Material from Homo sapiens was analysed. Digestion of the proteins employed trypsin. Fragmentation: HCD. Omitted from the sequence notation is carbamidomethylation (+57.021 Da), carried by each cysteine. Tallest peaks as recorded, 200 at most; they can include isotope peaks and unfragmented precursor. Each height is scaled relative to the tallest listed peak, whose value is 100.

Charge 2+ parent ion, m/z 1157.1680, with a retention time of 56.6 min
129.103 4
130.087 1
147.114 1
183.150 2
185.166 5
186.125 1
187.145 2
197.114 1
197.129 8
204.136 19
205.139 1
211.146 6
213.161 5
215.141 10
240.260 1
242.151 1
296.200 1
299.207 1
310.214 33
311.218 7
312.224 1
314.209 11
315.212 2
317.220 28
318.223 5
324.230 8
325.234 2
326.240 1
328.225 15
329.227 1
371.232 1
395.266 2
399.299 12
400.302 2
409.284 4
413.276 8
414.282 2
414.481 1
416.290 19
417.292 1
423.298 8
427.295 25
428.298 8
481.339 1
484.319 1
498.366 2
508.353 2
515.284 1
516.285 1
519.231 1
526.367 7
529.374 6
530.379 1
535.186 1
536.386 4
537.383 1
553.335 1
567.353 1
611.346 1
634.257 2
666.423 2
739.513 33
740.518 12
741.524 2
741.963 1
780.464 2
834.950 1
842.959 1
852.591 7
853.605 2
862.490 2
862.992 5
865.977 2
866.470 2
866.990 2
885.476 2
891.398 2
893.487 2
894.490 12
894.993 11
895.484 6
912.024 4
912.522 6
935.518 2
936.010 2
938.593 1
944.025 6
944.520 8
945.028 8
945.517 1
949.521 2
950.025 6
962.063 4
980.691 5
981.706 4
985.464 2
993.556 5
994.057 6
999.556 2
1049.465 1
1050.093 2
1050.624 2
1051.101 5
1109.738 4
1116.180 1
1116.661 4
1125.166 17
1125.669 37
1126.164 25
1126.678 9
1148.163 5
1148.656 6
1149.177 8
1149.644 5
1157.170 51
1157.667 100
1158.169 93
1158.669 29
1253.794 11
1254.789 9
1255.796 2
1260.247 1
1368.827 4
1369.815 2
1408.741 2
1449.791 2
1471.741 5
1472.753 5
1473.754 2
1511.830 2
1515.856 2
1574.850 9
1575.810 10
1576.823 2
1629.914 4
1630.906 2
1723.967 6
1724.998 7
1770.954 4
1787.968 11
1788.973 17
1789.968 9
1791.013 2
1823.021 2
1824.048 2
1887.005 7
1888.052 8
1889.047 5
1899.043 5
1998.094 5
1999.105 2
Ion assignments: 147.114 (y1), 204.136 (y2), 317.220 (y3), 416.290 (y4), 529.374 (y5), 739.513 (y7), 852.591 (y8), 980.691 (y9), 1109.738 (y10), 1253.794 (y12), 1368.827 (y13), 1515.856 (y14), 1629.914 (y15), 865.977 (y16²⁺), 1787.968 (y17), 894.490 (y17²⁺), 944.025 (y18²⁺), 993.556 (y19²⁺), 1050.093 (y20²⁺), 215.141 (b2), 328.225 (b3), 427.295 (b4), 526.367 (b5), 949.521 (b18²⁺), 129.103 (y1-H2O), 130.087 (y1-NH3), 186.125 (y2-H2O), 1723.967 (y17-CH4SO), 1770.954 (y17-NH3), 862.490 (y17-CH4SO²⁺), 885.476 (y17-H2O²⁺), 912.024 (y18-CH4SO²⁺), 935.518 (y18-NH3²⁺), 197.129 (b2-H2O), 310.214 (b3-H2O), 409.284 (b4-H2O), 508.353 (b5-H2O), 666.423 (b7-H2O), 780.464 (b8-H2O), 187.145 (a2), 399.299 (a4), 498.366 (a5), 1125.166 (precursor-CH4SO²⁺), 1148.163 (precursor-H2O²⁺), 1157.170 (precursor²⁺), 183.150 (int LP-CO), 185.166 (int LV-CO), 211.146 (int LP), 213.161 (int LV), 296.200 (int TLV-H2O), 314.209 (int TLV), 324.230 (int LPL), 371.232 (int EKL), 413.276 (int TLVV), 423.298 (int PLLV), 536.386 (int PLLVI), 205.139 (y2 13C), 311.218 (b3-H2O 13C), 312.224 (b3-H2O 13C2), 315.212 (int TLV 13C), 318.223 (y3 13C), 325.234 (int LPL 13C), 329.227 (b3 13C), 400.302 (a4 13C), 414.282 (int TLVV 13C), 417.292 (y4 13C), 428.298 (b4 13C), 530.379 (y5 13C), 740.518 (y7 13C), 741.524 (y7 13C2), 894.993 (y17²⁺ 13C), 912.522 (y18-CH4SO²⁺ 13C), 944.520 (y18²⁺ 13C), 945.028 (y18²⁺ 13C2), 994.057 (y19²⁺ 13C), 1125.669 (precursor-CH4SO²⁺ 13C), 1126.164 (precursor-CH4SO²⁺ 13C2), 1148.656 (precursor-H2O²⁺ 13C), 1157.667 (precursor²⁺ 13C), 1158.169 (precursor²⁺ 13C2), 1158.669 (precursor²⁺ 13C3), 1254.789 (y12 13C), 1255.796 (y12 13C2), 1630.906 (y15 13C), 1788.973 (y17 13C), 1789.968 (y17 13C2)
Peptide call: ITLVVGTNM[+15.9949]DGSEKLPLLVIGK (confident)
Mods: oxidation on M9; Precursor mass error: +8.2 ppm; Cleavages seen: 18 of 21; From protein: Tigger transposable element-derived protein 4 (TIGD4, Q8IY51); Organism: Homo sapiens; Order taken from the database: I1-T2, G11-S12, P16-L17